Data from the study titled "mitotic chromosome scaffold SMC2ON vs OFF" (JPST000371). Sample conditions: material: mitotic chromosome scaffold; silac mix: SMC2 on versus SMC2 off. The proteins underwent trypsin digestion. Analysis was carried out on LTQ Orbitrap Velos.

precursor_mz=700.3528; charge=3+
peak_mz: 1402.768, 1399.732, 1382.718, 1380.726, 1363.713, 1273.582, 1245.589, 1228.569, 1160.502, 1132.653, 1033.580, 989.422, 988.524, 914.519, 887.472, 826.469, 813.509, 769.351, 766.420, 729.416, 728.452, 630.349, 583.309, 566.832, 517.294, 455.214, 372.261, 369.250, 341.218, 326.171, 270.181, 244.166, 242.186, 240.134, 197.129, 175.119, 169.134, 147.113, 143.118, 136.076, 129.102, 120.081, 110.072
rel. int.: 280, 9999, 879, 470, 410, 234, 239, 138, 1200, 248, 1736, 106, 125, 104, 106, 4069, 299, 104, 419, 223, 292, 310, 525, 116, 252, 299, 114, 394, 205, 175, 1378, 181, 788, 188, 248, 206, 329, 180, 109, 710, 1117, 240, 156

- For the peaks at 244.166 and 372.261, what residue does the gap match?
  The spacing of 128.095 matches lysine (K), whose residue mass is 128.095.

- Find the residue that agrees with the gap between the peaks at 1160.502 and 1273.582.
  Peak-to-peak difference 113.080; matches leucine or isoleucine (L/I), residue mass 113.084.

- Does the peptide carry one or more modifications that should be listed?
  Nope.

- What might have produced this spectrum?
  TKDNFYGYNGIPVEEKPK, 0.99

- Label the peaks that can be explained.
  120.081: F immonium
129.102: y1-H2O
136.076: Y immonium
147.113: y1
244.166: y2
326.171: int(PVE)
372.261: y3
455.214: int(PVEE)
583.309: int(PVEEK)
630.349: y5
729.416: y6
769.351: b6
826.469: y7
1160.502: b10
1245.589: a11
1273.582: b11

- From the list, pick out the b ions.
  b6, b10 and b11.

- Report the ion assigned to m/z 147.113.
  m/z 147.113 is assigned as y1, that is, the last residue (K), charge 1+.